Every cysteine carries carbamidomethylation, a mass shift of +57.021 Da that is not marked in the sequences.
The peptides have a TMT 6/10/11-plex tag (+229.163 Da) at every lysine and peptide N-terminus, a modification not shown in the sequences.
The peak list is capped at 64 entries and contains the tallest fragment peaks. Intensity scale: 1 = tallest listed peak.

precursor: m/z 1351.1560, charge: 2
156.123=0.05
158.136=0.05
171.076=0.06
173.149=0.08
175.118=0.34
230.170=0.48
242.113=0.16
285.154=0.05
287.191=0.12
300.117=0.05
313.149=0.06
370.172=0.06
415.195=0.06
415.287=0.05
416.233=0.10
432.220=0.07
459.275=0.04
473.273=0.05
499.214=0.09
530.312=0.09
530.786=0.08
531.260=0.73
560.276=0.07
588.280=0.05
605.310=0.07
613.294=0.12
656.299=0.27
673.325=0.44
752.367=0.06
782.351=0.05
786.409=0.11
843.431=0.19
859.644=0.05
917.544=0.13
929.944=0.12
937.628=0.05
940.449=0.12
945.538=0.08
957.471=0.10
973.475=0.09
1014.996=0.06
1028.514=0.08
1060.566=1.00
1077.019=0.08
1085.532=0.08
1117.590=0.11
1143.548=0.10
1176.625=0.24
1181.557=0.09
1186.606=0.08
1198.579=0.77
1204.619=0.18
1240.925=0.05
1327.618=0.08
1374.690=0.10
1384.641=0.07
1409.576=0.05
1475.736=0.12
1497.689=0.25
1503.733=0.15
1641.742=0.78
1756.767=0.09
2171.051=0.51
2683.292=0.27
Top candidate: GEDGKDGSP[Oxidation]GEP[Oxidation]GANGLP[Oxidation]GAAGER, probability 0.90
Molecular formula: C104[13C]8H179N31[15N]2O44 | Precursor mass error: -0.7 ppm | Backbone bonds with an ion: 20 of 23 | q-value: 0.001 | Measured neutral mass: 2700.297 Da | Stretches of unproven order: G19-A20, A21-E23
What each peak is:
156.123=0.05 "?"
158.136=0.05 "?"
171.076=0.06 "int(P[Oxidation]G)"
173.149=0.08 "?"
175.118=0.34 "y1"
230.170=0.48 "tag ion"
242.113=0.16 "int(P[Oxidation]GA)"
285.154=0.05 "int(NGL)"
287.191=0.12 "b1"
300.117=0.05 "int(P[Oxidation]GE)"
313.149=0.06 "int(P[Oxidation]GAA)"
370.172=0.06 "int(P[Oxidation]GAAG)"
415.195=0.06 "y4-NH3"
415.287=0.05 "int(GK)"
416.233=0.10 "b2"
432.220=0.07 "y4"
459.275=0.04 "?"
473.273=0.05 "?"
499.214=0.09 "int(P[Oxidation]GAAGE)"
530.312=0.09 "int(DGK)"
530.786=0.08 "?"
531.260=0.73 "b3"
560.276=0.07 "y6"
588.280=0.05 "b4"
605.310=0.07 "?"
613.294=0.12 "?"
656.299=0.27 "y7-NH3"
673.325=0.44 "y7"
752.367=0.06 "?"
782.351=0.05 "?"
786.409=0.11 "y8"
843.431=0.19 "y9"
859.644=0.05 "?"
917.544=0.13 "a5"
929.944=0.12 "b15²⁺"
937.628=0.05 "?"
940.449=0.12 "y10-NH3"
945.538=0.08 "b5"
957.471=0.10 "y10"
973.475=0.09 "?"
1014.996=0.06 "b17²⁺"
1028.514=0.08 "y11"
1060.566=1.00 "b6"
1077.019=0.08 "y21-H2O²⁺"
1085.532=0.08 "y12"
1117.590=0.11 "b7"
1143.548=0.10 "y22²⁺"
1176.625=0.24 "a8"
1181.557=0.09 "y13-NH3"
1186.606=0.08 "b8-H2O"
1198.579=0.77 "y13"
1204.619=0.18 "b8"
1240.925=0.05 "?"
1327.618=0.08 "y14"
1374.690=0.10 "b10"
1384.641=0.07 "y15"
1409.576=0.05 "?"
1475.736=0.12 "a11"
1497.689=0.25 "y16"
1503.733=0.15 "b11"
1641.742=0.78 "y18"
1756.767=0.09 "y19"
2171.051=0.51 "y21"
2683.292=0.27 "?"

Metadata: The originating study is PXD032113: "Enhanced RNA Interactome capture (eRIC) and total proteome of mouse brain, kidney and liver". The sample was sourced from Mus musculus. Sample details: strain: C57BL/6J; genotype: wild type. The proteins underwent trypsin digestion. For these measurements the instrument was Orbitrap Fusion Lumos.